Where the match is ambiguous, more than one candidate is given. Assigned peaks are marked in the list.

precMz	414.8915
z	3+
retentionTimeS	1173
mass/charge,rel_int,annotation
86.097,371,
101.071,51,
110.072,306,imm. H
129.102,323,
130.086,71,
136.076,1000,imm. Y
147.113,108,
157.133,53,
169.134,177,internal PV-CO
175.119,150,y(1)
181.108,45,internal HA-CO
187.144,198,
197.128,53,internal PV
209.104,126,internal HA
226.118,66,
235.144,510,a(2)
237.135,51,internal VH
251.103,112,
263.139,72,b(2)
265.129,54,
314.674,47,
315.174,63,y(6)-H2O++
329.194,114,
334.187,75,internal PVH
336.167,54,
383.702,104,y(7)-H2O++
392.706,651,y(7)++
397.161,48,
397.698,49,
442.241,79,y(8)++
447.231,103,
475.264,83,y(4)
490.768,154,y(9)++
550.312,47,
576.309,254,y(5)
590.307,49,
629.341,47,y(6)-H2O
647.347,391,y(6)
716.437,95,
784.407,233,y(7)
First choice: VYPVHATSVNR, near certain
Calculated mass: 1241.6517 Da; Mass error: +0.8 ppm; Intensity explained: 70%; Bonds covered: 7 of 10; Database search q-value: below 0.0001; Order not fixed by the main ion series: V1-Y2, S8-N10

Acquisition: The sample comes from Maribacter sp. MAR_2009_72. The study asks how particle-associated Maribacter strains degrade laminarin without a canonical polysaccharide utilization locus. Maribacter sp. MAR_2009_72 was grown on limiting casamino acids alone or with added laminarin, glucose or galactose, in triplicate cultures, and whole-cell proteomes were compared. Sample conditions: strain: MAR_2009_72 (DSM 29384); material: cells; medium: HaHa_100V with 0.3 g/L casamino acids; treatment: galactose; dose: 2 g/L; time: harvest at OD600 0.25. The peptides result from digestion with trypsin. Acquired on Q Exactive HF with HCD.